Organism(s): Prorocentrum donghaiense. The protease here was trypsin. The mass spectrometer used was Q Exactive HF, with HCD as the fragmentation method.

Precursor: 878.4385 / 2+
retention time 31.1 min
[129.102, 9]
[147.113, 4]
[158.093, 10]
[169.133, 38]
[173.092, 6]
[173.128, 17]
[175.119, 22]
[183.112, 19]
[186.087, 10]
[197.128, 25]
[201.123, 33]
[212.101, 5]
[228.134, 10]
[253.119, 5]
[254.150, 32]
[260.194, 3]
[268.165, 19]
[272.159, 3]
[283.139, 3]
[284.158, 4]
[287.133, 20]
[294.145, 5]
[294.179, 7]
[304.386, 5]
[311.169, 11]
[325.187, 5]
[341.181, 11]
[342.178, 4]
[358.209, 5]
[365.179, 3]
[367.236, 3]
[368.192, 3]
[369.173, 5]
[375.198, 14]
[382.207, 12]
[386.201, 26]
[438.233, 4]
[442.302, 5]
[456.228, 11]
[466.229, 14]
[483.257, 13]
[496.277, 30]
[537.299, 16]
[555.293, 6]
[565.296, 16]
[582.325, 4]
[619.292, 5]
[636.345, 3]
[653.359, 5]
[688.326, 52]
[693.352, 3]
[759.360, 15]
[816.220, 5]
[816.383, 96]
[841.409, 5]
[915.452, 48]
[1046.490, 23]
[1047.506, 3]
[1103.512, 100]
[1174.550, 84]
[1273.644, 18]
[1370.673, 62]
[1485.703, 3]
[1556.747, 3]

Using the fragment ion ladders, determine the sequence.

In neutral form, the 2+ precursor at m/z 878.4385 has a mass of 1754.862 Da.

Stepping through the y ions from the C-terminus, beginning from water plus a proton (19.018):
y1 175.119: +156.101 = R
y3 375.198: +200.079 = maybe A + E, or C + P; order not shown
y 688.326: +313.128 = an unresolved gap
y 759.360: +71.034 = A
y 816.383: +57.023 = G
y 915.452: +99.069 = V
y 1046.490: +131.038 = M
y 1103.512: +57.022 = G
y 1174.550: +71.038 = A
y 1370.673: +196.123 = maybe P + V; order not shown
The whole peptide (MH+) lies 385.20 above the last y ion, matching an unresolved gap

Series: b; read from: N-terminus; start: a proton (1.007):
b2 201.123: +200.116 = maybe L/I + S, or T + V; order not shown
b3 272.159: +71.036 = A
b4 386.201: +114.042 = N
b5 483.257: +97.056 = P
b6 582.325: +99.068 = V
b7 653.359: +71.034 = A

Partial sequence: <gap 200.116>ANPVAGMVGA<gap 313.128><gap 200.079>R.

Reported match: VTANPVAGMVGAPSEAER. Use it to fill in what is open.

VT weighs 200.116, for the gap of 200.116.
PSE weighs 313.127, for the gap of 313.128.
AE weighs 200.080, for the gap of 200.079.
The whole peptide comes to 1754.862 Da, against 1754.862 measured.

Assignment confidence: near certain, 99%
Peak labels: y1 (175.119); y3 (375.198); y6 (688.326); y7 (759.360); y8 (816.383); y9 (915.452); y10 (1046.490); y11 (1103.512); y12 (1174.550); y14 (1370.673); b2 (201.123); b3 (272.159); b4 (386.201); b5 (483.257); b6 (582.325); b7 (653.359); y1-17 (158.093); y2-17 (287.133); b2-18 (183.112); b3-18 (254.150); b4-18 (368.192); b4-17 (369.173); b5-17 (466.229); b6-17 (565.296); b8-17 (693.352); a2 (173.128); a4 (358.209); internal PV-28 (169.133); internal TA (173.092); internal AN (186.087); internal PV (197.128); internal NP (212.101); internal VAG (228.134); internal PVA (268.165); internal ANP (283.139); internal NPV (311.169); internal PVAG (325.187); internal ANPV (382.207); internal PVAGM (456.228); internal PVAGMV (555.293)